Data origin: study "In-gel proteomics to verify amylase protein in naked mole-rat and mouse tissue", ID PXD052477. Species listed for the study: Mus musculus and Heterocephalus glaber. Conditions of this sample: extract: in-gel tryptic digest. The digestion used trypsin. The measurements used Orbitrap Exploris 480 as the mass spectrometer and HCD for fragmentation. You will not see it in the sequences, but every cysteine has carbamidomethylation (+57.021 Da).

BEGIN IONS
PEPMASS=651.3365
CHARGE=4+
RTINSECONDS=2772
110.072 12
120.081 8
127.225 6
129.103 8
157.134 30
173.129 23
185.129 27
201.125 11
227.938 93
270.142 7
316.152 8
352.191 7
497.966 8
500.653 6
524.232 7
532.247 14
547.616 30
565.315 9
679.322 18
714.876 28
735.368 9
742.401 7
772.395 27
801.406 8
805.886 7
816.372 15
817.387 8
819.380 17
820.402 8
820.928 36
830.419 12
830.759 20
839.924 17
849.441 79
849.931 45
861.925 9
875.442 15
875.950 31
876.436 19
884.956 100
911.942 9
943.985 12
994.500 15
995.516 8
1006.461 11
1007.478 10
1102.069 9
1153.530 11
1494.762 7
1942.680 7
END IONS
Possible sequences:
* LSSLDVTHAALVNKFW(kyn)HFGGNER [0.90]
PTMs: oxidation to kynurenine on W16; Elemental formula: C117H176N34O34; Monoisotopic mass: 2601.3088 Da; Precursor error: +3.1 ppm; Bonds covered: 13 of 22; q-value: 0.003; Precursor neutral mass: 2601.317 Da; Order not fixed by the main ion series: L4-V6, L11-K14, G19-R23
Labelled peaks: 110.072 = imm. H, 120.081 = imm. F, 173.129 = a2, 201.125 = b2, 270.142 = b3-H2O, 316.152 = internal-SLD, 532.247 = y5, 679.322 = y6, 772.395 = y20^3+, 801.406 = y21^3+, 816.372 = y7, 830.419 = y22^3+, 830.759 = y22^3+ isotope, 839.924 = y14^2+, 875.442 = y15^2+, 875.950 = y15^2+ isotope, 884.956 = b16-H2O^2+, 943.985 = y16^2+, 994.500 = y17^2+, 995.516 = b10, 1006.461 = y8, 1153.530 = y9